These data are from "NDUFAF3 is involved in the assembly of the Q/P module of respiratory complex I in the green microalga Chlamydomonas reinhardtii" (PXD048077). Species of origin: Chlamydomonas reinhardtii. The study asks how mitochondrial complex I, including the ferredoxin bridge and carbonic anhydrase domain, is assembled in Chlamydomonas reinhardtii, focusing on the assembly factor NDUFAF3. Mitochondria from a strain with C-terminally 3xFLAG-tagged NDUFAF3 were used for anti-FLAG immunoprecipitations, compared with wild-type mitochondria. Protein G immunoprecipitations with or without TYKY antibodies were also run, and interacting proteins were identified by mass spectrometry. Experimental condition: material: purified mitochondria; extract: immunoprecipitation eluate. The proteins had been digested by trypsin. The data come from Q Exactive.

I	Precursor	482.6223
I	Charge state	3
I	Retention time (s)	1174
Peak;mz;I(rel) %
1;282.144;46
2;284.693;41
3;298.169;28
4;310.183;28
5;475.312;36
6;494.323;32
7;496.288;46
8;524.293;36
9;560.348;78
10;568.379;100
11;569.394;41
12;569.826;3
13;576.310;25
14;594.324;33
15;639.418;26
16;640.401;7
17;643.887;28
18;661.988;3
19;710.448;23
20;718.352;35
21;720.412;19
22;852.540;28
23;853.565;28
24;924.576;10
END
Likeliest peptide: AAPSPVAAAAAPPKVK (confidence 0.90)
Formula: C66H112N18O18
Monoisotopic mass: 1444.8402 Da
Matched intensity: 55%
Protein match: methylmalonate-semialdehyde dehydrogenase (CoA acylating) (CHLRE_16g675650v5, A8J3L9)
Position in protein: 22-37
Protein's organism: Chlamydomonas reinhardtii
Cleavage: one end was not made by the enzyme
Order not fixed by the main ion series: A1-S4, P5-A7, P12-K16
Interpreted peaks:
m/z 568.379: y(5)
m/z 560.348: y(12)++
m/z 282.144: int(PSP)
m/z 284.693: y(5)++
m/z 594.324: b(7)
m/z 852.540: y(9)
m/z 643.887: y(14)-NH3++
m/z 639.418: y(6)
m/z 576.310: b(7)-H2O
m/z 710.448: y(7)